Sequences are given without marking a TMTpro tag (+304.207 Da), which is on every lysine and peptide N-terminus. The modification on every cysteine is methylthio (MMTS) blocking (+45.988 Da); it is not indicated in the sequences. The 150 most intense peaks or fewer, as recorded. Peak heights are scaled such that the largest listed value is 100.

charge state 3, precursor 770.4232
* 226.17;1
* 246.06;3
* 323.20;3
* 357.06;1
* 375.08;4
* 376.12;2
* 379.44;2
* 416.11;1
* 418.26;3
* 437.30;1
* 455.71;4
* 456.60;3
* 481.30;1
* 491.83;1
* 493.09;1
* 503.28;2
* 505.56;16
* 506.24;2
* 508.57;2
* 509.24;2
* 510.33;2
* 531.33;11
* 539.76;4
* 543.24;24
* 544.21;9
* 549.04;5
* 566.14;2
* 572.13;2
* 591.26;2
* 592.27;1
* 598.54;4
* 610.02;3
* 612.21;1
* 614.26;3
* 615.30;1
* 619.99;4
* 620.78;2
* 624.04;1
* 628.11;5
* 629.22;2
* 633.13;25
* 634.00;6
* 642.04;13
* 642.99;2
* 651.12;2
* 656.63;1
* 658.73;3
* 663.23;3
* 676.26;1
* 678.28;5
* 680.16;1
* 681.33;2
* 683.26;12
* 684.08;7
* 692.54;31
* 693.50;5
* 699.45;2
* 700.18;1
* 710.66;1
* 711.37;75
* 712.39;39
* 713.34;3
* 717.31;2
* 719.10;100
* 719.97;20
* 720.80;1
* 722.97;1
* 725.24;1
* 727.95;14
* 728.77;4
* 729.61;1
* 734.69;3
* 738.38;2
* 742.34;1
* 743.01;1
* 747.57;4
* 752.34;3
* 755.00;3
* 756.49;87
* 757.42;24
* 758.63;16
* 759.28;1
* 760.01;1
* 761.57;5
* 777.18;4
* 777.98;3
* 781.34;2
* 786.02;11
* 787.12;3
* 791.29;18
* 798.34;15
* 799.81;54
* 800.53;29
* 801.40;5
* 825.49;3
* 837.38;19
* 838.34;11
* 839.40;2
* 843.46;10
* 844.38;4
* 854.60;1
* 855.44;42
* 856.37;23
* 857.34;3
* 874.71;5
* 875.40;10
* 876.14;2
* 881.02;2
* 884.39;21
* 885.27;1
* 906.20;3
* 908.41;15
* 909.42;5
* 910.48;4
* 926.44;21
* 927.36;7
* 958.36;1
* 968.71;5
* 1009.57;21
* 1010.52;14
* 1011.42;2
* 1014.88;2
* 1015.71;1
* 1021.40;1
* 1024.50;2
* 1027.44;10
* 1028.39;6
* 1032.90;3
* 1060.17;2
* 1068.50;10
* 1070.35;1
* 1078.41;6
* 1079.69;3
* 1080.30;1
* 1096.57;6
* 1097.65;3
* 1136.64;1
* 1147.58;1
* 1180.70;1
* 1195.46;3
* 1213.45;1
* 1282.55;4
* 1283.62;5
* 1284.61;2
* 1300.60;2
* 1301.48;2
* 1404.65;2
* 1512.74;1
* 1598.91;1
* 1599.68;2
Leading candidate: LLGPAPGVSWTAGSPAPAEAR [99%]
Modifications: only the fixed ones
Molecular formula: C98[13C]7H166N26[15N]2O30
Error: -1.0 ppm
Backbone bonds with an ion: 14 of 20
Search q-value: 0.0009
Protein: ALK tyrosine kinase receptor (ALK, Q9UM73)
Neutral mass: 2308.248 Da
Residues the ladder does not order: G3-V8, P17-A18
Marked peaks:
246.06  y(2)
375.08  y(3)
418.26  b(1)
503.28  a(2)
531.33  b(2)
543.24  y(5)
544.21  y(5) isotope
614.26  y(6)
615.30  y(6) isotope
633.13  b(10)-H2O++
642.04  b(10)++
692.54  b(11)++
711.37  y(7)
712.39  y(7) isotope
719.10  b(12)-H2O++
727.95  b(12)++
756.49  b(5) or b(13)++
798.34  y(8)
799.81  b(14)++
825.49  a(6)
837.38  y(9)-H2O
855.44  y(9)
856.37  y(9) isotope
884.39  b(16)++
908.41  y(10)-H2O
926.44  y(10)
927.36  y(10) isotope
1009.57  b(8)
1010.52  b(8) isotope
1027.44  y(11)
1028.39  y(11) isotope
1068.50  b(20)++
1096.57  b(9)
1097.65  b(9) isotope
1283.62  y(13)-NH3
1284.61  y(13)-NH3 isotope

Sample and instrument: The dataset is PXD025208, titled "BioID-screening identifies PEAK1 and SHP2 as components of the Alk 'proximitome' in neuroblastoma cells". Species: Homo sapiens. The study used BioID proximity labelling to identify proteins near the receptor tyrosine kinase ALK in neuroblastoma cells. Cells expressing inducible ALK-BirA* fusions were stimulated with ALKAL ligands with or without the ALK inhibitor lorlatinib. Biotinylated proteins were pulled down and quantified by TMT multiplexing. Experimental condition: strain: neuroblastoma cell line expressing inducible ALK-BirA*; material: cells; extract: streptavidin pull-down of biotinylated proteins. The digestion used trypsin. Mass spectrometer Orbitrap Fusion Lumos, fragmentation CID. Expect fragment mass errors of up to 0.5 m/z.